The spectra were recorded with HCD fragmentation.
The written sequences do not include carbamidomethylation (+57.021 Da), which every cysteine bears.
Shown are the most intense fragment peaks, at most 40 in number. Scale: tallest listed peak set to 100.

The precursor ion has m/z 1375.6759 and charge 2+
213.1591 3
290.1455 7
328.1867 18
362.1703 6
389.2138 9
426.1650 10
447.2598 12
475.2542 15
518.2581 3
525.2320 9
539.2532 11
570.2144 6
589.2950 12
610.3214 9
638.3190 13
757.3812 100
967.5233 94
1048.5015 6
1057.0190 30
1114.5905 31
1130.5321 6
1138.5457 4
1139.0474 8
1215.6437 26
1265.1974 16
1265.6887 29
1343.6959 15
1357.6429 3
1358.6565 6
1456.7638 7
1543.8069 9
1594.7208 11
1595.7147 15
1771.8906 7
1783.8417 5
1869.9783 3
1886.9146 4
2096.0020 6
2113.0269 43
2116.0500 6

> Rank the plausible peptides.
IVDFYPEDNNSLQTFPIPAAEVDR 99%

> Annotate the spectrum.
{"b2": 213.1591, "y2": 290.1455, "b3": 328.1867, "int VDF": 362.1703, "y3": 389.2138, "int DFY": 426.1650, "a4": 447.2598, "b4": 475.2542, "y4": 518.2581, "int VDFY": 525.2320, "int PEDNN": 570.2144, "y5": 589.2950, "a5": 610.3214, "b5": 638.3190, "y7": 757.3812, "y9": 967.5233, "y19-NH3 2+": 1048.5015, "y19 2+": 1057.0190, "y10": 1114.5905, "y20 2+": 1138.5457, "y20 2+ isotope": 1139.0474, "y11": 1215.6437, "y12": 1343.6959, "y13": 1456.7638, "y14": 1543.8069, "y16": 1771.8906, "b15": 1783.8417, "y17": 1886.9146, "y19-NH3": 2096.0020, "y19": 2113.0269}

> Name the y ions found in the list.
y2, y3, y4, y5, y7, y9, y10, y11, y12, y13, y14, y16, y17, y19 and y20.